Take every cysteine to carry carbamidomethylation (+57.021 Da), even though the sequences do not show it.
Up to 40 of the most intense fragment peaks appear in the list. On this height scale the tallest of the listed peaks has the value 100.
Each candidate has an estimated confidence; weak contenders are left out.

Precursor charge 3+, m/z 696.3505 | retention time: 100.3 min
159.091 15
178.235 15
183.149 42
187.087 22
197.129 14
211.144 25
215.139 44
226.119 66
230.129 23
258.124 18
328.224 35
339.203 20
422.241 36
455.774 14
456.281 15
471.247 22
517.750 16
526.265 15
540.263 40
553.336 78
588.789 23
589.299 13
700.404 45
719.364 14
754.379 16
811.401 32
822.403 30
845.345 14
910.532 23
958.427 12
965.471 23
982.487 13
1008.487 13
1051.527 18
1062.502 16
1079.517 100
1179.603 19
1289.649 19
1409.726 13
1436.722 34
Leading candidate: AWGRPWGPGNPIFPQLT(ph)L
Certainty: 99%
Mods: phosphorylation on T17
Calculated mass: 2086.0190 Da
Precursor mass error: +5.1 ppm
Explained intensity: 73%
Cleavages seen: 9 of 17
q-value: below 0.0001
Measured neutral mass: 2086.030 Da
Residues whose order the peaks leave open: A1-W2, G3-R4, P5-W6, P8-G9, P14-L18
Peak identities: 159.091 is W immonium, 183.149 is PI-CO internal, 211.144 is PI internal, 215.139 is y2-H3PO4, 226.119 is PQ internal, 230.129 is a2, 258.124 is b2, 328.224 is y3-H3PO4, 339.203 is PQL internal, 456.281 is y4-H3PO4, 471.247 is b4, 540.263 is b10(2+), 553.336 is y5-H3PO4, 588.789 is b11(2+), 700.404 is y6-H3PO4, 754.379 is b6, 811.401 is b7, 910.532 is y8-H3PO4, 965.471 is b9, 1051.527 is a10, 1079.517 is b10, 1289.649 is b12, 1436.722 is b13

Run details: Sample source (organism): Mus musculus. Sample details: strain: C57; material: sensorimotor cortex homogenate; treatment: monomeric alpha-synuclein (control); time: 3 months post-injection; extract: phosphopeptide enrichment (PolyMAC). Cleaved with trypsin. Acquisition: HCD on Orbitrap Fusion Lumos.